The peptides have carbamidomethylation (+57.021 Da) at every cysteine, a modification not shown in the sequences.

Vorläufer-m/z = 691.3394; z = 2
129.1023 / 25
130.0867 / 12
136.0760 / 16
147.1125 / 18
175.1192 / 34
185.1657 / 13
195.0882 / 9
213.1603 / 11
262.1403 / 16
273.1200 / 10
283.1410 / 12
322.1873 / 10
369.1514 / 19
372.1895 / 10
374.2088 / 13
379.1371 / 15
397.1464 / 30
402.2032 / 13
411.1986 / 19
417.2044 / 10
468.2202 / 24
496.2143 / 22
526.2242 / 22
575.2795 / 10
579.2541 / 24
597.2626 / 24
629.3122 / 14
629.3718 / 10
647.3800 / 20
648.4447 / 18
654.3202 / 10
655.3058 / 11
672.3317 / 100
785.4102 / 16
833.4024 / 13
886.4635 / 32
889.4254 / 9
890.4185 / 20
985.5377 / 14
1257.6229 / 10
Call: SN(deam)GHVTIPGQQDK
Posterior probability: 0.99
Modifications: deamidation on N2 | Chemical formula: C57H92N18O22 | Calculated monoisotopic mass: 1380.6634 Da
Peak labels:
129.1023 / 25 (y1-H2O)
130.0867 / 12 (y1-NH3)
136.0760 / 16 (?)
147.1125 / 18 (y1)
175.1192 / 34 (?)
185.1657 / 13 (?)
195.0882 / 9 (GH internal)
213.1603 / 11 (?)
262.1403 / 16 (y2)
273.1200 / 10 (?)
283.1410 / 12 (PGQ internal)
322.1873 / 10 (?)
369.1514 / 19 (a4)
372.1895 / 10 (y3-H2O)
374.2088 / 13 (?)
379.1371 / 15 (b4-H2O)
397.1464 / 30 (b4)
402.2032 / 13 (?)
411.1986 / 19 (PGQQ internal)
417.2044 / 10 (?)
468.2202 / 24 (a5)
496.2143 / 22 (b5)
526.2242 / 22 (PGQQD internal)
575.2795 / 10 (y5)
579.2541 / 24 (b6-H2O)
597.2626 / 24 (b6)
629.3122 / 14 (?)
629.3718 / 10 (?)
647.3800 / 20 (?)
648.4447 / 18 (?)
654.3202 / 10 (y6-H2O)
655.3058 / 11 (y6-NH3)
672.3317 / 100 (y6)
785.4102 / 16 (y7)
833.4024 / 13 (?)
886.4635 / 32 (y8)
889.4254 / 9 (?)
890.4185 / 20 (?)
985.5377 / 14 (y9)
1257.6229 / 10 (?)

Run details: Derived from Homo sapiens. Sample details: clinical group: histologically normal; time: adult; material: CD4+ T cells; extract: basic reversed-phase peptide fractionation; method: basic reversed-phase fractionation, LTQ Orbitrap Elite; fraction: 21. MS2 fragmentation method: HCD.